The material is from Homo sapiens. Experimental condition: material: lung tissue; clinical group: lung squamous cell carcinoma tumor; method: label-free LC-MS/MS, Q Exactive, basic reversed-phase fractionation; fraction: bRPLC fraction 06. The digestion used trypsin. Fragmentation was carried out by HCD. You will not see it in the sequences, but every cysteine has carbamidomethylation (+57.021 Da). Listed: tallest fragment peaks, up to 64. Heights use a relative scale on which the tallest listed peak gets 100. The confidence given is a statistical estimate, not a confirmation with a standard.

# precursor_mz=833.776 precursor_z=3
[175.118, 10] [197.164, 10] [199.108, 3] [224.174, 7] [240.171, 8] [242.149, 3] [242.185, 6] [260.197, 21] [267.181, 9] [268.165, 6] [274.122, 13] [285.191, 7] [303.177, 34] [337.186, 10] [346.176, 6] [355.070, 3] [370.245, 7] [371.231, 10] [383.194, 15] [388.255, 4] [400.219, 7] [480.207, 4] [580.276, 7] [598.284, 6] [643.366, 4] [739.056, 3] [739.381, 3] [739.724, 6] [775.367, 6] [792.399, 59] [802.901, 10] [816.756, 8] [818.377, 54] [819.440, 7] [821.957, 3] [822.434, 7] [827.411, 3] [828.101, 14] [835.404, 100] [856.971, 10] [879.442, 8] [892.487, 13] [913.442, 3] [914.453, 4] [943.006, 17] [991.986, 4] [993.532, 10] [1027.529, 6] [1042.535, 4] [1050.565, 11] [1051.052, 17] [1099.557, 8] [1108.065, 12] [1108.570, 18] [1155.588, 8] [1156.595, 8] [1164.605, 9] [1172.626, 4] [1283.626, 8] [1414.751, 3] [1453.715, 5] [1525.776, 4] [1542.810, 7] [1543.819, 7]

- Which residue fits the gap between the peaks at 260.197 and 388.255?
  Gap 128.058: glutamine (Q), residue mass 128.059.

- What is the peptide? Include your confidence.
  [+43.0058]-KLDNTTAAVQELGRENQSLQIK, 0.99

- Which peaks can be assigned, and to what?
  y2 +IK 260.197
y3 +Q 388.255
y10 1172.626
y11^2 +L 643.366
y12 +E 1414.751
y13 +Q 1542.810
y15^2 +AV 856.971
y16^2 +A 892.487
y17^2 +T 943.006
y18^2 +T 993.532
y19^2 +N 1050.565
y20^2 +D 1108.065
y21^2 +L 1164.605
b2 +[+43.0058]-KL 285.191
b3 +D 400.219
y2-H2O 242.185
y3-H2O 370.245
y3-NH3 371.231
y13-NH3 1525.776
y20-NH3^2 1099.557
y21-H2O^2 1155.588
b2-H2O 267.181
b2-NH3 268.165
b3-NH3 383.194
b5-NH3 598.284
p-NH3^3 828.101
internal AAV 242.149
y20^2+i 1108.570
y13+i 1543.819

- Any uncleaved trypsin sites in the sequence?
  The number of missed sites is 2: after K1 and R14.

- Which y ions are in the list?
  y2, y3, y10, y11, y12, y13, y15, y16, y17, y18, y19, y20 and y21.

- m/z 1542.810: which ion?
  mz=1542.810; ion=y13; description=the last 13 residues (QELGRENQSLQIK), charge 1+

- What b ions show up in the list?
  b2 and b3.